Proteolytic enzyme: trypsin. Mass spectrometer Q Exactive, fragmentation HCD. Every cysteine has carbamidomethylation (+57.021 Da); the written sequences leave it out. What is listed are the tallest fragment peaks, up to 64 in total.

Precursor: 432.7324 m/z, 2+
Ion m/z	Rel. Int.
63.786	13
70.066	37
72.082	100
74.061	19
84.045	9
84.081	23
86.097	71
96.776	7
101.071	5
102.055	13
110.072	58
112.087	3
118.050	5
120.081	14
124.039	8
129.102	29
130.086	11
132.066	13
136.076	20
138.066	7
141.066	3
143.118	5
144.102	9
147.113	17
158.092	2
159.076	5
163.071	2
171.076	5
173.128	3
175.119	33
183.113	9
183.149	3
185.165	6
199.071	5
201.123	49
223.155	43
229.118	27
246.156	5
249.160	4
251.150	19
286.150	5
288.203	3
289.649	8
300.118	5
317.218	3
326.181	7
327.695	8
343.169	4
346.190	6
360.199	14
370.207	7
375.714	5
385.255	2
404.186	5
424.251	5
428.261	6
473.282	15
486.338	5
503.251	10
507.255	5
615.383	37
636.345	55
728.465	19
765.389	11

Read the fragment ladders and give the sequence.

Precursor at m/z 432.7324 and 2+, hence neutral mass 863.450 Da.

y ions in order from the C-terminus, measured from water plus a proton (19.018):
y1 175.119: +156.101 = R
y2 246.156: +71.037 = A
y3 360.199: +114.043 = N
y4 473.282: +113.083 = L/I
y5 636.345: +163.063 = Y
y6 765.389: +129.044 = E
Delta (MH+ - last y): 99.07 = V

The matched sequence, VEYINAR, has a theoretical mass of 863.450 Da. These steps cannot tell L from I.

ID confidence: confident, 99%
Explained peaks:
ion	m/z
immonium V	72.082
immonium L/I	86.097
y5	636.345
a2	201.123
y1	175.119
b2	229.118
immonium Y	136.076
y4	473.282
y3	360.199
immonium E	102.055
y6	765.389
immonium E-H2O	84.045
y2	246.156
y3-NH3	343.169
immonium R-NH3	112.087
y1-NH3	158.092